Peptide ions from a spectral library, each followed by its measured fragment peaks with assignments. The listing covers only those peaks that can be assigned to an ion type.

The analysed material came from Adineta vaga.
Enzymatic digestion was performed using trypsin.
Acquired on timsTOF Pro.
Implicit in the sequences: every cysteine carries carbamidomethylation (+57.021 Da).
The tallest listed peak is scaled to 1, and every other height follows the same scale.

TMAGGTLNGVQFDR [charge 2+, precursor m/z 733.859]
m/z: 205.102 | height: 0.06 | annotation: a2
m/z: 233.092 | height: 0.16 | annotation: b2
m/z: 287.136 | height: 0.05 | annotation: internal AGGT
m/z: 290.147 | height: 0.10 | annotation: y2
m/z: 304.132 | height: 0.14 | annotation: b3
m/z: 329.182 | height: 0.03 | annotation: internal TLN
m/z: 343.143 | height: 0.04 | annotation: b4-H2O
m/z: 361.153 | height: 0.03 | annotation: b4
m/z: 386.201 | height: 0.05 | annotation: internal GTLN
m/z: 400.165 | height: 0.09 | annotation: b5-H2O
m/z: 437.216 | height: 0.26 | annotation: y3
m/z: 501.214 | height: 0.24 | annotation: b6-H2O
m/z: 544.775 | height: 0.04 | annotation: y10-H2O^2
m/z: 547.264 | height: 0.03 | annotation: y4-H2O
m/z: 565.273 | height: 0.62 | annotation: y4
m/z: 582.290 | height: 0.08 | annotation: y11^2
m/z: 604.315 | height: 0.06 | annotation: a7
m/z: 608.807 | height: 0.17 | annotation: y12-H2O^2
m/z: 614.295 | height: 0.15 | annotation: b7-H2O
m/z: 617.815 | height: 0.31 | annotation: y12^2
m/z: 632.308 | height: 0.10 | annotation: b7
m/z: 647.311 | height: 0.04 | annotation: y5-NH3
m/z: 664.340 | height: 0.16 | annotation: y5
m/z: 674.322 | height: 0.08 | annotation: y13-H2O^2
m/z: 683.330 | height: 0.20 | annotation: y13^2
m/z: 704.332 | height: 0.04 | annotation: y6-NH3
m/z: 721.361 | height: 0.84 | annotation: y6
m/z: 724.849 | height: 0.22 | annotation: precursor-H2O^2
m/z: 725.349 | height: 0.22 | annotation: precursor-NH3^2
m/z: 729.321 | height: 0.06 | annotation: b8-NH3
m/z: 746.353 | height: 0.10 | annotation: b8
m/z: 803.366 | height: 0.05 | annotation: b9
m/z: 818.376 | height: 0.08 | annotation: y7-NH3
m/z: 835.405 | height: 1.00 | annotation: y7
m/z: 948.490 | height: 0.40 | annotation: y8
m/z: 1032.521 | height: 0.04 | annotation: y9-NH3
m/z: 1049.546 | height: 0.18 | annotation: y9
m/z: 1106.556 | height: 0.28 | annotation: y10
m/z: 1163.581 | height: 0.51 | annotation: y11
m/z: 1216.622 | height: 0.05 | annotation: y12-H2O
m/z: 1217.580 | height: 0.05 | annotation: y12-NH3
m/z: 1234.617 | height: 0.65 | annotation: y12
Conf.: near certain, 99%

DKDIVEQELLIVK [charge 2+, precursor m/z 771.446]
m/z: 226.119 | height: 0.22 | annotation: b2-H2O
m/z: 244.127 | height: 0.11 | annotation: b2
m/z: 341.146 | height: 0.12 | annotation: b3-H2O
m/z: 342.204 | height: 0.22 | annotation: internal IVE
m/z: 359.156 | height: 0.38 | annotation: b3
m/z: 455.218 | height: 0.12 | annotation: b4-NH3
m/z: 469.306 | height: 0.10 | annotation: internal ELLI
m/z: 472.239 | height: 0.70 | annotation: b4
m/z: 472.350 | height: 0.15 | annotation: y4
m/z: 484.279 | height: 0.16 | annotation: internal QELL
m/z: 500.235 | height: 0.18 | annotation: internal EQEL
m/z: 571.316 | height: 0.12 | annotation: b5
m/z: 583.806 | height: 0.10 | annotation: b10-NH3^2
m/z: 585.435 | height: 0.22 | annotation: y5
m/z: 592.315 | height: 0.13 | annotation: b10^2
m/z: 682.344 | height: 0.20 | annotation: b6-H2O
m/z: 700.354 | height: 0.40 | annotation: b6
m/z: 713.935 | height: 0.16 | annotation: y12^2
m/z: 714.477 | height: 0.22 | annotation: y6
m/z: 762.433 | height: 0.19 | annotation: precursor-H2O^2
m/z: 762.933 | height: 0.29 | annotation: precursor-NH3^2
m/z: 828.398 | height: 0.11 | annotation: b7
m/z: 842.540 | height: 0.54 | annotation: y7
m/z: 971.577 | height: 1.00 | annotation: y8
m/z: 1070.531 | height: 0.15 | annotation: b9
m/z: 1070.645 | height: 0.94 | annotation: y9
m/z: 1183.628 | height: 0.26 | annotation: b10
m/z: 1183.735 | height: 0.20 | annotation: y10
m/z: 1298.776 | height: 0.18 | annotation: y11
Conf.: near certain, 99%

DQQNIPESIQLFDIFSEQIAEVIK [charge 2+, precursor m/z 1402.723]
m/z: 243.107 | height: 0.01 | annotation: internal QN
m/z: 359.270 | height: 0.04 | annotation: y3
m/z: 372.153 | height: 0.02 | annotation: b3
m/z: 458.201 | height: 0.01 | annotation: a4
m/z: 469.162 | height: 0.01 | annotation: b4-NH3
m/z: 484.255 | height: 0.01 | annotation: internal QQNI
m/z: 486.195 | height: 0.31 | annotation: b4
m/z: 488.310 | height: 0.05 | annotation: y4
m/z: 559.346 | height: 0.11 | annotation: y5
m/z: 571.283 | height: 0.16 | annotation: a5
m/z: 581.274 | height: 0.02 | annotation: b5-H2O
m/z: 582.254 | height: 0.10 | annotation: b5-NH3
m/z: 599.279 | height: 1.00 | annotation: b5
m/z: 668.361 | height: 0.02 | annotation: internal PESIQL
m/z: 672.436 | height: 0.02 | annotation: y6
m/z: 800.489 | height: 0.07 | annotation: y7
m/z: 825.377 | height: 0.04 | annotation: b7
m/z: 895.391 | height: 0.01 | annotation: b8-NH3
m/z: 912.405 | height: 0.03 | annotation: b8
m/z: 929.531 | height: 0.04 | annotation: y8
m/z: 1007.477 | height: 0.05 | annotation: b9-H2O
m/z: 1008.456 | height: 0.03 | annotation: b9-NH3
m/z: 1016.559 | height: 0.08 | annotation: y9
m/z: 1025.492 | height: 0.11 | annotation: b9
m/z: 1103.588 | height: 0.12 | annotation: y19^2
m/z: 1153.548 | height: 0.05 | annotation: b10
m/z: 1160.122 | height: 0.01 | annotation: y20^2
m/z: 1163.627 | height: 0.10 | annotation: y10
m/z: 1217.154 | height: 0.03 | annotation: y21^2
m/z: 1249.605 | height: 0.02 | annotation: b11-NH3
m/z: 1266.634 | height: 0.02 | annotation: b11
m/z: 1281.180 | height: 0.02 | annotation: y22^2
m/z: 1281.687 | height: 0.04 | annotation: y22^2+i
m/z: 1345.200 | height: 0.01 | annotation: y23^2
m/z: 1391.733 | height: 0.04 | annotation: y12
m/z: 1393.715 | height: 0.05 | annotation: precursor-H2O^2
m/z: 1394.208 | height: 0.09 | annotation: precursor-NH3^2
m/z: 1413.707 | height: 0.03 | annotation: b12
m/z: 1538.830 | height: 0.01 | annotation: y13
m/z: 1641.821 | height: 0.01 | annotation: b14
Conf.: near certain, 99%

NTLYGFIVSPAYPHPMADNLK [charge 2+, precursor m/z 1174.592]
m/z: 311.171 | height: 0.11 | annotation: b3-H2O
m/z: 374.245 | height: 0.20 | annotation: y3
m/z: 474.239 | height: 0.15 | annotation: b4-H2O
m/z: 475.224 | height: 0.13 | annotation: b4-NH3
m/z: 492.239 | height: 0.24 | annotation: b4
m/z: 521.269 | height: 0.14 | annotation: a5
m/z: 549.267 | height: 0.20 | annotation: b5
m/z: 560.308 | height: 0.12 | annotation: y5
m/z: 668.342 | height: 0.42 | annotation: y12-H2O^2
m/z: 677.335 | height: 0.19 | annotation: y12^2
m/z: 678.328 | height: 0.49 | annotation: b6-H2O
m/z: 696.323 | height: 0.47 | annotation: b6
m/z: 711.842 | height: 0.15 | annotation: y13-H2O^2
m/z: 720.851 | height: 0.10 | annotation: y13^2
m/z: 788.398 | height: 0.43 | annotation: y7
m/z: 791.415 | height: 0.37 | annotation: b7-H2O
m/z: 792.403 | height: 0.51 | annotation: b7-NH3
m/z: 809.424 | height: 0.86 | annotation: b7
m/z: 826.934 | height: 0.39 | annotation: y15^2
m/z: 890.484 | height: 0.10 | annotation: b8-H2O
m/z: 891.466 | height: 0.66 | annotation: b8-NH3
m/z: 908.489 | height: 1.00 | annotation: b8
m/z: 925.450 | height: 0.19 | annotation: y8
m/z: 928.963 | height: 0.31 | annotation: y17^2
m/z: 977.518 | height: 0.10 | annotation: b9-H2O
m/z: 995.528 | height: 0.15 | annotation: b9
m/z: 1004.494 | height: 0.11 | annotation: y9-H2O
m/z: 1010.512 | height: 0.17 | annotation: y18^2
m/z: 1022.507 | height: 0.94 | annotation: y9
m/z: 1058.057 | height: 0.16 | annotation: y19-H2O^2
m/z: 1165.582 | height: 0.16 | annotation: precursor-H2O^2
m/z: 1308.662 | height: 0.10 | annotation: b12-H2O
m/z: 1353.670 | height: 0.47 | annotation: y12
m/z: 1354.676 | height: 0.63 | annotation: y12+i
m/z: 1440.712 | height: 0.20 | annotation: y13
m/z: 1539.787 | height: 0.12 | annotation: y14
Conf.: near certain, 98%

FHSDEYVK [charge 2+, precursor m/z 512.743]
m/z: 245.076 | height: 0.02 | annotation: internal DE
m/z: 246.181 | height: 0.04 | annotation: y2
m/z: 257.141 | height: 0.12 | annotation: a2
m/z: 285.135 | height: 0.65 | annotation: b2
m/z: 332.109 | height: 0.38 | annotation: internal SDE
m/z: 340.123 | height: 0.06 | annotation: internal HSD
m/z: 408.141 | height: 0.06 | annotation: internal DEY
m/z: 409.250 | height: 0.07 | annotation: y3
m/z: 430.203 | height: 0.05 | annotation: y7-H2O^2
m/z: 439.207 | height: 0.53 | annotation: y7^2
m/z: 469.168 | height: 0.31 | annotation: internal HSDE
m/z: 487.191 | height: 0.22 | annotation: b4
m/z: 495.173 | height: 0.29 | annotation: internal SDEY
m/z: 503.744 | height: 0.05 | annotation: precursor-H2O^2
m/z: 520.276 | height: 0.06 | annotation: y4-H2O
m/z: 538.289 | height: 0.15 | annotation: y4
m/z: 588.241 | height: 0.06 | annotation: a5
m/z: 598.229 | height: 0.09 | annotation: b5-H2O
m/z: 616.240 | height: 0.60 | annotation: b5
m/z: 653.315 | height: 0.12 | annotation: y5
m/z: 740.347 | height: 1.00 | annotation: y6
m/z: 751.302 | height: 0.25 | annotation: a6
m/z: 761.290 | height: 0.06 | annotation: b6-H2O
m/z: 779.302 | height: 0.50 | annotation: b6
m/z: 850.378 | height: 0.04 | annotation: a7
m/z: 860.366 | height: 0.06 | annotation: b7-H2O
m/z: 877.402 | height: 0.06 | annotation: y7
m/z: 878.366 | height: 0.03 | annotation: b7
Conf.: near certain, 99%